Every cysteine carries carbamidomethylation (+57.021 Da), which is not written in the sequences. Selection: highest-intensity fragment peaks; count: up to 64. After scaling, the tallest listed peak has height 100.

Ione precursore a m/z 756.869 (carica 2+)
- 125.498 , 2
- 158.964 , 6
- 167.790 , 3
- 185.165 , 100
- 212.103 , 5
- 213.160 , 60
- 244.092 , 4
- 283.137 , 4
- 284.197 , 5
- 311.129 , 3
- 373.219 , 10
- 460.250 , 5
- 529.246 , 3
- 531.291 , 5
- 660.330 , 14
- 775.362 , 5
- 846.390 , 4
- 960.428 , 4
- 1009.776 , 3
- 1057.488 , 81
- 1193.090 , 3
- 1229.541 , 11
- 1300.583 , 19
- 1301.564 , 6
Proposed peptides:
1) VIAGDPNADEASPTR | almost certain
Mods: none | Chemical formula: C62H101N19O25 | Explained intensity: 92% | Backbone bonds with an ion: 10 of 14 | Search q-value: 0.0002
Fragment assignments: a2 (185.165), int. PN (212.103), b2 (213.160), int. AGD (244.092), b3 (284.197), y3 (373.219), y4 (460.250), y10(2+) (529.246), y5 (531.291), y6 (660.330), y7 (775.362), y8 (846.390), y9 (960.428), y10 (1057.488), y12 (1229.541), y13 (1300.583)

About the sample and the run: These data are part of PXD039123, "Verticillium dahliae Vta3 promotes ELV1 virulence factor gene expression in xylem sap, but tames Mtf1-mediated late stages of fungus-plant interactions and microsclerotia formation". The material is from Verticillium dahliae JR2. Mycelium grown 5 days in potato dextrose medium; protein extraction, GFP-Trap agarose pull-down, chloroform-methanol extraction, trypsin digest with RapiGest, StageTip cleanup; nanoLC-MS/MS on Q Exactive HF (HCD), MaxQuant/Perseus label-free analysis. The peptides result from digestion with trypsin. MS/MS acquired on Q Exactive HF. Peaks come from MaxQuant's processed lists, in which most multiply charged fragments are given as 1+.